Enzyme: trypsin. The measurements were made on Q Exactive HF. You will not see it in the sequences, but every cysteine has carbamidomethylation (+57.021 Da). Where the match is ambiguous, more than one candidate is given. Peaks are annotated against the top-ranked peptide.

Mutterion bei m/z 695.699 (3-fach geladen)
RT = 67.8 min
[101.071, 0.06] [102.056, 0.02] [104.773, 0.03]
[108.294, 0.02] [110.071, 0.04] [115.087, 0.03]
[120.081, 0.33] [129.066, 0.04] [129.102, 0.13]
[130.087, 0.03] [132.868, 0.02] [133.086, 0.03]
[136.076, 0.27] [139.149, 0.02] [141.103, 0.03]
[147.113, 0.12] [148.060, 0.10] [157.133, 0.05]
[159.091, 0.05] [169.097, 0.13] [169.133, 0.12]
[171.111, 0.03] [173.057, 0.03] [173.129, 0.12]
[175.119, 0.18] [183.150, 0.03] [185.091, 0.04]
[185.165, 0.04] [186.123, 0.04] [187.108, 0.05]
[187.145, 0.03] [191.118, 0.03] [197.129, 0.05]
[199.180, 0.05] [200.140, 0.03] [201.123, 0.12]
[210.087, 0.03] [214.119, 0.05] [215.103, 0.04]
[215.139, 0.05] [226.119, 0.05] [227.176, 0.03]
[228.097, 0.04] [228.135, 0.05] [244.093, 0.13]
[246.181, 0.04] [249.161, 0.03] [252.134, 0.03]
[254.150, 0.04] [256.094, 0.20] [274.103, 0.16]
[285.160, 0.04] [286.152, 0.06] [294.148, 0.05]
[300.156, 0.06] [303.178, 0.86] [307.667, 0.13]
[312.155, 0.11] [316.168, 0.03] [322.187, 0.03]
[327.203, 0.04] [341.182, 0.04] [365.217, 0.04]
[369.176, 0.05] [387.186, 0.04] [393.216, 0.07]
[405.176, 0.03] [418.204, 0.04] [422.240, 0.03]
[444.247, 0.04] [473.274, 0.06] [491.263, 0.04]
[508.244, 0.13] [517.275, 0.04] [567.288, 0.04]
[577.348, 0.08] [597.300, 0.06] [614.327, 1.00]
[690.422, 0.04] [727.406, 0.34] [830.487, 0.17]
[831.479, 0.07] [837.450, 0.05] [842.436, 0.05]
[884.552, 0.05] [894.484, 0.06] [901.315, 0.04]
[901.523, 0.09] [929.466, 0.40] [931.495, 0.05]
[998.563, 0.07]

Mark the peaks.
175.12 = y1 +R | 303.18 = y2 +Q | 418.20 = y3 +D | 517.28 = y4 +V | 614.33 = y5 +P | 307.67 = y5 2+ | 727.41 = y6 +L | 842.44 = y7 +D | 929.47 = y8 +S | 173.06 = b2 +DG | 274.10 = b3 +T | 387.19 = b4 +I | 286.15 = y2-NH3 | 597.30 = y5-NH3 | 256.09 = b3-H2O | 369.18 = b4-H2O | 837.45 = b9-H2O | 169.13 = internal PV-CO | 171.11 = internal VA | 173.13 = internal SI-CO | 186.12 = internal NV-CO | 187.11 = internal VD-CO | 187.15 = internal TI-CO | 197.13 = internal PV | 199.18 = internal IL-CO | 200.14 = internal LN-CO | 201.12 = internal SI | 214.12 = internal NV | 215.10 = internal VD | 215.14 = internal TI | 227.18 = internal IL | 228.14 = internal LN | 244.09 = internal DQ | 312.16 = internal PVD | 327.20 = internal LNV | 101.07 = imm(Q)

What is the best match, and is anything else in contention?
DGTILNVAATSISDLPVDQR
Conf.: 99%
Lower-ranked matches: none in contention

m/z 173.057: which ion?
m/z 173.057 corresponds to b2, i.e. the first 2 residues (DG), charge 1+.

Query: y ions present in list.
y1, y2, y3, y4, y5, y6, y7 and y8.